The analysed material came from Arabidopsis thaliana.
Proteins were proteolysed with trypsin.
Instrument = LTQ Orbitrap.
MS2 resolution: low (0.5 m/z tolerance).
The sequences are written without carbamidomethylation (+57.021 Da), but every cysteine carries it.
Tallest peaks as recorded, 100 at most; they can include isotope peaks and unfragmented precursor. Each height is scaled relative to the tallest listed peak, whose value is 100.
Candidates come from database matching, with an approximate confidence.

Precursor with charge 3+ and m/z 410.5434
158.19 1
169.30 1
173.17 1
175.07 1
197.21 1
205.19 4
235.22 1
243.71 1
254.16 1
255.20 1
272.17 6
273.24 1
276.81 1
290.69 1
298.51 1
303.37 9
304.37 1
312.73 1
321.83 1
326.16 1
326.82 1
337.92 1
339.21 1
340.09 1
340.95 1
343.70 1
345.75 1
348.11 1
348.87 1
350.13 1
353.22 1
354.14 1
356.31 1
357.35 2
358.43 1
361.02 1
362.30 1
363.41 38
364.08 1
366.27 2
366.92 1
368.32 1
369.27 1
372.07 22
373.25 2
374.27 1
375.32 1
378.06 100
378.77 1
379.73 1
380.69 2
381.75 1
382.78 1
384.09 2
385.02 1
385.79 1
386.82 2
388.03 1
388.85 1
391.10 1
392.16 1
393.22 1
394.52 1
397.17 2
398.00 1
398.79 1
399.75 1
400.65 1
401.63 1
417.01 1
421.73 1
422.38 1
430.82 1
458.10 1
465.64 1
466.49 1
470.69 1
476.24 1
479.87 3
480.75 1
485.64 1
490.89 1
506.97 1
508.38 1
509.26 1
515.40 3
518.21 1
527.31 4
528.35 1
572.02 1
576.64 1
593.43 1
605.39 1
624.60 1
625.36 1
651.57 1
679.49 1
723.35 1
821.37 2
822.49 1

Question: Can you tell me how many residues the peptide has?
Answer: 10 amino acid residues.

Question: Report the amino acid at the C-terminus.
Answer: R = arginine.

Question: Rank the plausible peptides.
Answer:
1. SLRTS(+79.97)PVHPR 0.90
2. SLRT(+79.97)SPVHPR 0.05
Too few site-determining ions to place the modification firmly.

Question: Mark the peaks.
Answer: 378.06 [precursor-98(3+)] | 303.37 [y(5)(2+)] | 272.17 [y(2)] | 205.19 [y(3)(2+)] | 527.31 [b(5)-98] | 515.40 [y(8)(2+)] | 386.82 [y(6)(2+)] | 528.35 [b(5)-98 isotope]

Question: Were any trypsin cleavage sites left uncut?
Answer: Yes: after R3 (1 in all).

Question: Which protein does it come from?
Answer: Probable serine/threonine protein kinase IREH1 (IREH1, F4J6F6), residues 865 to 874; number of other genes with the same peptide: 1.

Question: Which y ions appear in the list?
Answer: y2, y3, y5, y6 and y8.

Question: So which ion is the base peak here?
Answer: Peak m/z 378.06 -> precursor-98(3+): the whole peptide after loss of phosphoric acid.